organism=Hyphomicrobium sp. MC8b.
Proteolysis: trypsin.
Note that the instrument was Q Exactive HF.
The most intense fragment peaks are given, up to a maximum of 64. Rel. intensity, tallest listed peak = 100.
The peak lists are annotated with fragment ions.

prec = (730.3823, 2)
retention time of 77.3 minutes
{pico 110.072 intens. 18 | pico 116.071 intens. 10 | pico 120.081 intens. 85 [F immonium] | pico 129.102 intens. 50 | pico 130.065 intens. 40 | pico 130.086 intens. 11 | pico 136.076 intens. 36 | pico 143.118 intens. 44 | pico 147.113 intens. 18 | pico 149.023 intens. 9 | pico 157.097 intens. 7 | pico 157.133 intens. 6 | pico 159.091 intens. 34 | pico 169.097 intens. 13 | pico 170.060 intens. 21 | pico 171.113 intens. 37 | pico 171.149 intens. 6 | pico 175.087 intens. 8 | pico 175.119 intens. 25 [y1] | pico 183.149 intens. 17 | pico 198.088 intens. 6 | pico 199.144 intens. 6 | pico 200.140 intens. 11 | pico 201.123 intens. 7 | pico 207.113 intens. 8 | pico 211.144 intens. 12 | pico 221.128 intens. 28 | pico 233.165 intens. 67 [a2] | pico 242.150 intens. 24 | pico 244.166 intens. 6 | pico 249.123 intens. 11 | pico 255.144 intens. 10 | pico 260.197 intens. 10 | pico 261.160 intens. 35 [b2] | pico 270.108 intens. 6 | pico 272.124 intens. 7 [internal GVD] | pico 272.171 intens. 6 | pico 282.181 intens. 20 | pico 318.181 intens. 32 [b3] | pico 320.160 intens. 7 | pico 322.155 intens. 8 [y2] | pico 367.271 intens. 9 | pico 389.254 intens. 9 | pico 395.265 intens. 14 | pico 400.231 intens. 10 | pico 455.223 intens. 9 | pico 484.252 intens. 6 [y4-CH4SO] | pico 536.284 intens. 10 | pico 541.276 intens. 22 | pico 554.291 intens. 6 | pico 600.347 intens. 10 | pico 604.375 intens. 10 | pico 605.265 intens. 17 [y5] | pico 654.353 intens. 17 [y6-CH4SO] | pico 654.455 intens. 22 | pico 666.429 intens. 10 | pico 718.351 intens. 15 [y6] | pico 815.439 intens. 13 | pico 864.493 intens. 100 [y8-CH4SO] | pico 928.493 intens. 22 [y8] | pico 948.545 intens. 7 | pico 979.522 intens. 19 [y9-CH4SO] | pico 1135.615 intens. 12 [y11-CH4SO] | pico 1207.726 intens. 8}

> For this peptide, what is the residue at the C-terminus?
Arginine, i.e. R.

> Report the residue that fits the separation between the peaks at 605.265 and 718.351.
That is a gap of 113.086, so it matches leucine or isoleucine (L/I) (residue mass 113.084).

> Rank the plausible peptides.
1. FLGVDPILGPEM[Oxidation]R	99%

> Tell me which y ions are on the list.
y1, y2, y5, y6 and y8.